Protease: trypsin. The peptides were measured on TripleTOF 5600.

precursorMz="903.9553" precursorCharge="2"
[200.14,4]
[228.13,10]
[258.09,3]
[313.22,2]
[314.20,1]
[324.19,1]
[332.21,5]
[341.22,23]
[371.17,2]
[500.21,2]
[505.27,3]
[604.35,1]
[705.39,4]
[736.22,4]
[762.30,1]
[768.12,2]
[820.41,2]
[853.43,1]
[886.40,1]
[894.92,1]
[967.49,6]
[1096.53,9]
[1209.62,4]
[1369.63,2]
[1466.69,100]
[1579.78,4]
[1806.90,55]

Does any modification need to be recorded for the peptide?
Yes, the peptide carries carbamidomethylation on C5.

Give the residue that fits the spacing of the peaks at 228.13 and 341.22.
Delta = 113.09; match: leucine or isoleucine (L/I) (residue mass 113.08).

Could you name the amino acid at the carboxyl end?
R (arginine).

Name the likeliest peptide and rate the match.
NLIPC[+57.0215]IEFDTVGSVSR, 0.99

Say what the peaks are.
y13 (1466.69) | prec (1806.90) | b3 (341.22) | b2 (228.13) | y10 (1096.53) | y9 (967.49) | y14 (1579.78) | y11 (1209.62) | a2 (200.14) | y7 (705.39) | int. PC[+57.0215] (258.09) | y5 (505.27) | int. IPC[+57.0215] (371.17) | a3 (313.22) | y8 (820.41) | y12 (1369.63) | b3-NH3 (324.19) | y6 (604.35)

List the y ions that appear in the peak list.
y5, y6, y7, y8, y9, y10, y11, y12, y13 and y14.